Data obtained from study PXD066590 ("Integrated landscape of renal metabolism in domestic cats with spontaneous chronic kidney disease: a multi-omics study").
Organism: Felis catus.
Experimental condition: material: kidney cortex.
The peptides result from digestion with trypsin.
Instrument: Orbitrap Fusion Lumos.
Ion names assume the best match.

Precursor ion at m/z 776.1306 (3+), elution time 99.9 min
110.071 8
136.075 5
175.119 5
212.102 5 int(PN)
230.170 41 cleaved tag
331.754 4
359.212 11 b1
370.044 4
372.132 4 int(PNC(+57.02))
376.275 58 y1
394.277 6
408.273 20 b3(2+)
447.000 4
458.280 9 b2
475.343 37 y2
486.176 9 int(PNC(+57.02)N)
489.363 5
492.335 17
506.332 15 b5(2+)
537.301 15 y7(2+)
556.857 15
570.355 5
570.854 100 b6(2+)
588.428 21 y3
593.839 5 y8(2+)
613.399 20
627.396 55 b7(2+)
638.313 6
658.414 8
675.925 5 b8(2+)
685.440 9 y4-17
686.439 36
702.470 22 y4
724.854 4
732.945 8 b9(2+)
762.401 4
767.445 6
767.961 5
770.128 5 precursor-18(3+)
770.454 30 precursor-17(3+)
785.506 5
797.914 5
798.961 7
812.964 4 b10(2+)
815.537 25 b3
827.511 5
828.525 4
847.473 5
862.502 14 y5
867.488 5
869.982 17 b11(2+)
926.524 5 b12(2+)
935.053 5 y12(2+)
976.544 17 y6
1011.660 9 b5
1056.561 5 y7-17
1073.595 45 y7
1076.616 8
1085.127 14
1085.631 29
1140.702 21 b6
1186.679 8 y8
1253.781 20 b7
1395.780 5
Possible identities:
1. (+229.16)-EVK(+229.16)PVELPNC(+57.02)NLVK(+229.16): 99%
Formula: C96[13C]12H183N22[15N]3O28S; Error: +0.0 ppm; Explained intensity: 73%; Bonds covered: 12 of 13; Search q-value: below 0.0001; Protein: Paraoxonase (PON1, A0ABI7WBS0); Taxon: Felis catus; Neutral mass: 2325.370 Da